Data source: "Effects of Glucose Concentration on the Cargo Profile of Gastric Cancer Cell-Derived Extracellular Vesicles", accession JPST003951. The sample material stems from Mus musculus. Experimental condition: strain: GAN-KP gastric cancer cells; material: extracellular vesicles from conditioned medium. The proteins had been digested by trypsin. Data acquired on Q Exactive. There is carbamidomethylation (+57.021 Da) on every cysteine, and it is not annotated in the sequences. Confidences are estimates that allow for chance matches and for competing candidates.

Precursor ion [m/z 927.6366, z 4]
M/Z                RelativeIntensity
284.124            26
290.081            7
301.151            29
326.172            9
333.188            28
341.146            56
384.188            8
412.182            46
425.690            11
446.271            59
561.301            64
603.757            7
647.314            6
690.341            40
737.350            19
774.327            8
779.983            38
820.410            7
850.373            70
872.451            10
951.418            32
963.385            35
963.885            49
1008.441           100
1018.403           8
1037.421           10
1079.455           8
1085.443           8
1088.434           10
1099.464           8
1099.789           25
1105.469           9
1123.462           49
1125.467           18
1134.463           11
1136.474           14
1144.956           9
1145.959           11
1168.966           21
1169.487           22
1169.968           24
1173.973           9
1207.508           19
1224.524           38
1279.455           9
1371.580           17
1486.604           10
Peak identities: {"333.19": "y3+", "446.27": "y4+", "561.30": "y5+", "690.34": "y6+", "850.37": "y7+", "425.69": "y7++", "951.42": "y8+", "1008.44": "y9+", "1123.46": "y10+", "1224.52": "y11+", "1371.58": "y12+", "1486.60": "y13+", "1099.46": "y28+++", "284.12": "b3+", "412.18": "b4+", "737.35": "b7+", "1168.97": "b20++", "1105.47": "y10-H2O+", "603.76": "y11-H2O++", "384.19": "a4+", "290.08": "int. CE", "326.17": "int. PLD", "341.15": "int. PDQ", "647.31": "int. PLDSPH"}
Assignment: APDQPLDSPHVCRPCDCESDFTDGTCEDLTGR
Probability: 90%
Chemical formula: C148H227N45O59S4
Calculated monoisotopic mass: 3706.5029 Da
Mass error: +3.9 ppm
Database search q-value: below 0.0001
Protein: Laminin subunit alpha-5 (Lama5, Q61001)
Species: Mus musculus